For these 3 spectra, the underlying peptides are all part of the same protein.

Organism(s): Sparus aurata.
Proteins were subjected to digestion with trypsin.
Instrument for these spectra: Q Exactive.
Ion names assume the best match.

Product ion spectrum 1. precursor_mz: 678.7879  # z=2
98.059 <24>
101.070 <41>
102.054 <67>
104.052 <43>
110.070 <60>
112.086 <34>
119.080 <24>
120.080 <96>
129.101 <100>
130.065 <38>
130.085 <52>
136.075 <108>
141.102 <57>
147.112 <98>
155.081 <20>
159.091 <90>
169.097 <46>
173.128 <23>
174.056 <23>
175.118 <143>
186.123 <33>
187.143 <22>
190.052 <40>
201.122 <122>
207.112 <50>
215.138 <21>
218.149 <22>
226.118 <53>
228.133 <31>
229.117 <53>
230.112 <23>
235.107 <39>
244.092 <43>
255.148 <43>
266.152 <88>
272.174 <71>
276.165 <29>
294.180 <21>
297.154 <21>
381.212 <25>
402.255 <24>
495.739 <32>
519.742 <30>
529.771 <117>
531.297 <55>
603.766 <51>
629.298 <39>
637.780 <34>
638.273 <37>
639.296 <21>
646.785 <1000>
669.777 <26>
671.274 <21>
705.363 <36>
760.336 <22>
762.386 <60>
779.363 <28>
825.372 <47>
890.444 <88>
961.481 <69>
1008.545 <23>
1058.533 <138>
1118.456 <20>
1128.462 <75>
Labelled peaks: {"147.112": "y1+", "294.180": "y2+", "381.212": "y3+", "639.296": "y5+", "825.372": "y6+", "1128.462": "y9+", "229.117": "b2+", "129.101": "y1-H2O+", "130.085": "y1-NH3+", "201.122": "a2+", "102.054": "E immonium", "104.052": "M immonium", "120.080": "F immonium", "159.091": "W immonium"}
Best candidate: VEDGMWEESFK (prob. 0.90)
Likely interfering peptide: WLPAGAGPQAFSR, 2+, precursor 679.35. Ions: y1+ 175.118, y6+ 705.363, y7+ 762.386, y9+ 890.444, y10+ 961.481, y11+ 1058.533

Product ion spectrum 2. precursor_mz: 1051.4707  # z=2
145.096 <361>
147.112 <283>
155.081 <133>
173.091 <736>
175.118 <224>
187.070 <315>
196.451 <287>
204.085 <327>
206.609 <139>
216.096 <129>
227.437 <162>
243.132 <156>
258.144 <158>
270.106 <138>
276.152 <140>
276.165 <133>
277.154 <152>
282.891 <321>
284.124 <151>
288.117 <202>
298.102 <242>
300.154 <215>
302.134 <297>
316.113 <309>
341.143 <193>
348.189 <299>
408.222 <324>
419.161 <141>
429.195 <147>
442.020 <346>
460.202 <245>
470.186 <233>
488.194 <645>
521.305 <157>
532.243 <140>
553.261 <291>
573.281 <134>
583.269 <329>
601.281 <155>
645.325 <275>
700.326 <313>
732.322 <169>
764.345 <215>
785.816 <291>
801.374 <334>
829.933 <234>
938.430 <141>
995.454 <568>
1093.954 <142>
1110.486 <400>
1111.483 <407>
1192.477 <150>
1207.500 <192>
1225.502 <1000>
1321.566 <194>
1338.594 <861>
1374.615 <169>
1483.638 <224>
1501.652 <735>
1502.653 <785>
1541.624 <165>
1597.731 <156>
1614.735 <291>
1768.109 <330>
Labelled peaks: {"147.112": "y1+", "276.152": "y2+", "553.261": "y4+", "700.326": "y5+", "801.374": "y6+", "938.430": "y7+", "995.454": "y8+", "1110.486": "y9+", "1225.502": "y10+", "1338.594": "y11+", "1501.652": "y12+", "1614.735": "y13+", "173.091": "b2+", "302.134": "b3+", "488.194": "b5+", "601.281": "b6+", "764.345": "b7+", "258.144": "y2-H2O+", "1207.500": "y10-H2O+", "1321.566": "y11-NH3+", "1483.638": "y12-H2O+", "155.081": "b2-H2O+", "284.124": "b3-H2O+", "341.143": "b4-H2O+", "470.186": "b5-H2O+", "583.269": "b6-H2O+", "145.096": "a2+", "460.202": "a5+", "573.281": "a6+", "187.070": "int EG", "243.132": "int EL", "277.154": "int LY", "298.102": "int EGE-H2O", "300.154": "int GEL", "316.113": "int EGE", "429.195": "int EGEL", "1111.483": "y9+ iso1", "1502.653": "y12+ iso1"}
Best candidate: TAEGELYIDDGHTFNYEK (prob. 0.99)

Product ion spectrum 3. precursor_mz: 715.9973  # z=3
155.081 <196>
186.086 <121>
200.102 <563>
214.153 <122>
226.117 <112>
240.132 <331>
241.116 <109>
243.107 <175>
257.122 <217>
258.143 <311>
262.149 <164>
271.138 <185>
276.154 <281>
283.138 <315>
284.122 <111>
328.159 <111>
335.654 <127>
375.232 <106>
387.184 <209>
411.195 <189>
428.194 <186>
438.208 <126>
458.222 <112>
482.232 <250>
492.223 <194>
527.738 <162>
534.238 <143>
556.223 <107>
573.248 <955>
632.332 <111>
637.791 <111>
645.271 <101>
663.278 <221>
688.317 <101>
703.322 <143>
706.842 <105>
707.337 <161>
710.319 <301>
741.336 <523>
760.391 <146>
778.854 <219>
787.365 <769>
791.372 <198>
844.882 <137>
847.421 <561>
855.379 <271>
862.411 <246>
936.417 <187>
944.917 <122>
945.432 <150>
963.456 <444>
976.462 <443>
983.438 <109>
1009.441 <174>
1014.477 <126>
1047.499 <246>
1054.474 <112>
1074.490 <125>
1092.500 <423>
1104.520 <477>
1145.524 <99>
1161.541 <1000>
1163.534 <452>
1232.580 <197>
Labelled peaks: {"276.154": "y2+", "534.238": "y4+", "663.278": "y5+", "791.372": "y6+", "862.411": "y7+", "963.456": "y8+", "482.232": "y8++", "1092.500": "y9+", "1163.534": "y10+", "703.322": "y12++", "787.365": "y14++", "844.882": "y15++", "944.917": "y17++", "1009.441": "y18++", "258.143": "b2+", "387.184": "b3+", "458.222": "b4+", "573.248": "b5+", "335.654": "b6++", "741.336": "b7+", "855.379": "b8+", "428.194": "b8++", "983.438": "b9+", "492.223": "b9++", "1054.474": "b10+", "527.738": "b10++", "645.271": "y5-H2O+", "1074.490": "y9-H2O+", "1145.524": "y10-H2O+", "637.791": "y11-NH3++", "778.854": "y14-NH3++", "240.132": "b2-H2O+", "241.116": "b2-NH3+", "556.223": "b5-NH3+", "710.319": "precursor-NH3+++", "186.086": "int AN", "200.102": "int QA", "243.107": "int NQ", "283.138": "int PAN", "284.122": "int ADP", "411.195": "int PANQ"}
Best candidate: KEEADPANQAETAKEEEEK (prob. 0.99)

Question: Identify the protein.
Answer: Neutral alpha-glucosidase AB (GANAB, A0A671WPC5).

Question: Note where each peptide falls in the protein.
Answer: KEEADPANQAETAKEEEEK (211-229), VEDGMWEESFK (230-240), TAEGELYIDDGHTFNYEK (847-864).

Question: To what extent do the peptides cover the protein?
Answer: 48 of 951 residues (5%).